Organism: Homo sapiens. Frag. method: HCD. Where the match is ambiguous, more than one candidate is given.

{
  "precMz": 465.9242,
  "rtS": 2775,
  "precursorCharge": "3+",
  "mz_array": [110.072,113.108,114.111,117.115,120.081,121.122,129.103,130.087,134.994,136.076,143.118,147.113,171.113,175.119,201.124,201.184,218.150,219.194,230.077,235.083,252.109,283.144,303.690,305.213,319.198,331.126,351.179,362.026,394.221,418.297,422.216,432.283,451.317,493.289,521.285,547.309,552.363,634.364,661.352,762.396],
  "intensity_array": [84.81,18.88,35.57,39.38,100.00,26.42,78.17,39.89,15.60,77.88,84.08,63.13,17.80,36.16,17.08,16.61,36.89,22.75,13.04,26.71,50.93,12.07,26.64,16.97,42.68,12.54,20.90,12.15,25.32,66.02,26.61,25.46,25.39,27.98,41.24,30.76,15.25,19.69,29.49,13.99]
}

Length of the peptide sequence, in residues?
13 residues in total.

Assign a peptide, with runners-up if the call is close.
GLNHVLTNDLTAK, 0.99

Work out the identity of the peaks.
110.072 H immonium
143.118 a2
129.103 y1-18
147.113 y1
252.109 int. NH
319.198 y3
521.285 b5
130.087 y1-17
218.150 y2
547.309 y5
661.352 y6
493.289 a5
422.216 b4
432.283 y4
394.221 a4
351.179 int. NHV
634.364 b6
171.113 b2
201.124 y2-17
762.396 y7
230.077 int. ND
331.126 int. TND

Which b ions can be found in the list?
b2, b4, b5 and b6.